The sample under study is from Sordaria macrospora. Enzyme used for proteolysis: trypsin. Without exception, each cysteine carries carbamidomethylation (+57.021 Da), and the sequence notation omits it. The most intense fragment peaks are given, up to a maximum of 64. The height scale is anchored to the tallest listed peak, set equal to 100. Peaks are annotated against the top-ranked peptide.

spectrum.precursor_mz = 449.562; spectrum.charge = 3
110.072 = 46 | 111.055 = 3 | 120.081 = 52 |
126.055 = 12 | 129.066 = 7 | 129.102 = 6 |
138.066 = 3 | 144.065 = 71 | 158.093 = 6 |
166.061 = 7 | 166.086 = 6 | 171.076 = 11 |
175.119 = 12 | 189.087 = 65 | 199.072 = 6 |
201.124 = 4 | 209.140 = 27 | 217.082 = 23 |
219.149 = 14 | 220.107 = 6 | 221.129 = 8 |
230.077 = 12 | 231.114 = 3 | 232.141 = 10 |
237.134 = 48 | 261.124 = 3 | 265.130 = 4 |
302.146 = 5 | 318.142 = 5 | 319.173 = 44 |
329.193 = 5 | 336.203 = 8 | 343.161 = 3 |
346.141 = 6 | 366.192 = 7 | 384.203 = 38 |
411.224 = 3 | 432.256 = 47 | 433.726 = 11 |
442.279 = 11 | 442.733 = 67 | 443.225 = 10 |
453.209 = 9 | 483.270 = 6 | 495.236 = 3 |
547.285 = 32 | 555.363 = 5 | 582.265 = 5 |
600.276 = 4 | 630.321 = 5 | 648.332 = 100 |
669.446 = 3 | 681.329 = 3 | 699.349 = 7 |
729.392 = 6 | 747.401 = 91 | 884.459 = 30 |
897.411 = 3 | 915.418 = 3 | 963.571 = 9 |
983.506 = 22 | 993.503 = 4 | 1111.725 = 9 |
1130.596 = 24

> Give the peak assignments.
175.119 y1, 232.141 y2, 319.173 y3, 432.256 y4, 547.285 y5, 648.332 y6, 747.401 y7, 884.459 y8, 442.733 y8++, 1130.596 y10, 217.082 b2, 600.276 b5, 699.349 b6, 915.418 b8, 158.093 y1-NH3, 302.146 y3-NH3, 630.321 y6-H2O, 729.392 y7-H2O, 433.726 y8-H2O++, 199.072 b2-H2O, 346.141 b3-H2O, 582.265 b5-H2O, 897.411 b8-H2O, 189.087 a2, 201.124 VT internal, 209.140 VH-CO internal, 237.134 VH internal, 336.203 VHV internal, 384.203 FVH internal, 453.209 HVTD internal, 483.270 FVHV internal, 110.072 imm(H), 120.081 imm(F)

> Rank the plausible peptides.
#1 DTFVHVTDLSGR, very high